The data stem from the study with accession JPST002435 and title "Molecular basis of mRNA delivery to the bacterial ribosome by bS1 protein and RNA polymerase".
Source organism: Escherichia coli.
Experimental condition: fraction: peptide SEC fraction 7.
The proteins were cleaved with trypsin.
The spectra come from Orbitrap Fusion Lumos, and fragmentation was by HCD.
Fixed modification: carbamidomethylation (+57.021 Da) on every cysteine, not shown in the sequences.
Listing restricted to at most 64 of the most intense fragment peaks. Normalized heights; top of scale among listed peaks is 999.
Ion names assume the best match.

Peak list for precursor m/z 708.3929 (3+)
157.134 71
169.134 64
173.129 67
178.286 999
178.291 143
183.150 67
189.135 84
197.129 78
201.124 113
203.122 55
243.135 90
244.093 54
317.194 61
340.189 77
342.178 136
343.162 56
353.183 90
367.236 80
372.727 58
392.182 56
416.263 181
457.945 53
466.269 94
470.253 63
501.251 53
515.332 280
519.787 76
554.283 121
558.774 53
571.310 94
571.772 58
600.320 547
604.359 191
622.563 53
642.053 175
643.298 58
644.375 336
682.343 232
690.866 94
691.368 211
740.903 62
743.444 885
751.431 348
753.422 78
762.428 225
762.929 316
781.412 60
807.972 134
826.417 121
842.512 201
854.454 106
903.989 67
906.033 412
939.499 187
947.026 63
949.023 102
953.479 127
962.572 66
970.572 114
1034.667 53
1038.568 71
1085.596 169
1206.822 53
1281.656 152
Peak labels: 189.14: y1, 317.19: y2, 416.26: y3, 515.33: y4, 644.38: y5, 743.44: y6, 842.51: y7, 970.57: y8, 1085.60: y9, 762.43: y13++, 947.03: y17++, 600.32: b6, 826.42: b8, 939.50: b9, 1038.57: b10, 1281.66: b12, 753.42: y13-H2O++, 203.12: a2, 340.19: LPE internal, 343.16: VDQ internal, 554.28: PELVD internal, 682.34: PELVDQ internal, 762.93: y13++ 13C
Candidate peptides:
1. VMGQALPELVDQVVEVVQR(me) (very likely, 90%)
Modifications: methylation on R19 | Chemical formula: C93H159N25O29S | Theoretical neutral mass: 2122.1456 Da | Explained intensity: 48% | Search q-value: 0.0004 | Taxon: Escherichia coli | Observed mass: 2122.157 Da | Residues whose order the peaks leave open: V1-M2, G3-L6, P7-E8